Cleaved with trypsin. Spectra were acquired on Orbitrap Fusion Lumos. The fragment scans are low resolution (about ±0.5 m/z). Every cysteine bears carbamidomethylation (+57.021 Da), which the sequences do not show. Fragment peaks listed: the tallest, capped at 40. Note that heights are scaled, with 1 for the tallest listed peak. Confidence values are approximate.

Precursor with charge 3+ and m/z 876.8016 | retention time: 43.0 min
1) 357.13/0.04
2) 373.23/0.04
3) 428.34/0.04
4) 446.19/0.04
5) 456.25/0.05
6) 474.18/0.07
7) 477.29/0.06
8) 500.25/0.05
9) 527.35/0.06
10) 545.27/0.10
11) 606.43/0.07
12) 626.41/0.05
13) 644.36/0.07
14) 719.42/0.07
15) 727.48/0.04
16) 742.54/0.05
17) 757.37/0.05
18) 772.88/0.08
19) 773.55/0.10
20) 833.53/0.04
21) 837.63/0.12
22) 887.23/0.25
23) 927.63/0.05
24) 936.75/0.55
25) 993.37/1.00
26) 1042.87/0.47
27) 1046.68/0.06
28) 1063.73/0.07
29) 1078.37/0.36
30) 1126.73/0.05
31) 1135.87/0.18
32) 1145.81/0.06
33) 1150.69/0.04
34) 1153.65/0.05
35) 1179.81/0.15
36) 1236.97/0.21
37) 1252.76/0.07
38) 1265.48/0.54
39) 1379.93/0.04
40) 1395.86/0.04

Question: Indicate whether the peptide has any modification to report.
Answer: Negative.

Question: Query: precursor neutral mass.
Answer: 2627.383 Da. Working: subtract the proton mass 1.00728 from the m/z, then multiply by 3.

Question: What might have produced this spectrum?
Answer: VGDSDAVIVVEGRADVLTLLECGIK
Estimated probability: 0.99

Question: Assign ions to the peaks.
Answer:
ion	m/z
y4	477.29
y5	606.43
y6	719.42
y9	1046.68
y10	1145.81
y14 2+	772.88
y15 2+	837.63
y16 2+	887.23
y17 2+	936.75
y18 2+	993.37
y19 2+	1042.87
y20 2+	1078.37
y21 2+	1135.87
y23 2+	1236.97
y24 2+	1265.48
b5	474.18
b6	545.27
b7	644.36
b8	757.37
b15 2+	742.54
y21-H2O 2+	1126.73
b5-H2O	456.25
b6-H2O	527.35
b7-H2O	626.41
a5	446.19

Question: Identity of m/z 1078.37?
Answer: Peak at m/z 1078.37, assigned y20 2+: the last 20 residues (AVIVVEGRADVLTLLECGIK), charge 2+.

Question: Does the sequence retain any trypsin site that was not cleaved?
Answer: The chain stayed uncut after R13, which makes 1.

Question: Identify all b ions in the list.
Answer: b5, b6, b7, b8 and b15.

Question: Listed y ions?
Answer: y4, y5, y6, y9, y10, y14, y15, y16, y17, y18, y19, y20, y21, y23 and y24.